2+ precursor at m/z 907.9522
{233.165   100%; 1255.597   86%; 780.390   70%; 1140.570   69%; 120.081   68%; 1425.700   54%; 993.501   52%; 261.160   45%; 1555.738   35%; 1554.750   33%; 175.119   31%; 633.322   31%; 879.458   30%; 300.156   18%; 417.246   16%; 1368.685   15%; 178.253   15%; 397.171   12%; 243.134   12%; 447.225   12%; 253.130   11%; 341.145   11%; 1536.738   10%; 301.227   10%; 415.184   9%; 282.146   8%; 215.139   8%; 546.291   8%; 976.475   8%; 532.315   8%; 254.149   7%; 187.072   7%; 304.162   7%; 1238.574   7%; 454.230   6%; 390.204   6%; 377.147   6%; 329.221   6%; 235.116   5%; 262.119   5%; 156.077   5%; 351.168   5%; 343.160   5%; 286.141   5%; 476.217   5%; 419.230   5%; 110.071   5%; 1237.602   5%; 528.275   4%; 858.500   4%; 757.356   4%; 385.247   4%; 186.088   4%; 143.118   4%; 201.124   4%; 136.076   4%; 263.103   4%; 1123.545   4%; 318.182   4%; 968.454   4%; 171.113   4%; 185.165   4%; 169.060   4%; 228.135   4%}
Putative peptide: FLEGLDFNVFSELER
How sure: 0.99
Other candidates: none
PTMs: none
Molecular formula: C84H123N19O26
Error: +0.7 ppm
Explained intensity: 82%
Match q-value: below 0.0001
Order not fixed by the main ion series: F1-L2
Peak identities: y1 +R (175.119) | y2 +E (304.162) | y3 +L (417.246) | y4 +E (546.291) | y5 +S (633.322) | y6 +F (780.390) | y7 +V (879.458) | y8 +N (993.501) | y9 +F (1140.570) | y10 +D (1255.597) | y11 +L (1368.685) | y12 +G (1425.700) | y13 +E (1554.750) | b2 +FL (261.160) | b3 +E (390.204) | b4 +G (447.225) | y4-H2O (528.275) | y8-NH3 (976.475) | y9-NH3 (1123.545) | y10-NH3 (1238.574) | y13-H2O (1536.738) | a2 (233.165) | a4 (419.230) | internal GL-CO (143.118) | internal EG-H2O (169.060) | internal GL (171.113) | internal EG (187.072) | internal LE-CO (215.139) | internal LE (243.134) | internal FN (262.119) | internal DF (263.103) | internal LEG-H2O (282.146) | internal GLD (286.141) | internal LEG (300.156) | internal DFN (377.147) | internal EGLD (415.184) | internal DFNV (476.217) | immonium F (120.081)

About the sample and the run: organism=Moorella thermoacetica ATCC 39073. Conditions of this sample: strain: ATCC 39073. The protease here was trypsin. Fragmentation: HCD; instrument: Orbitrap Fusion Lumos.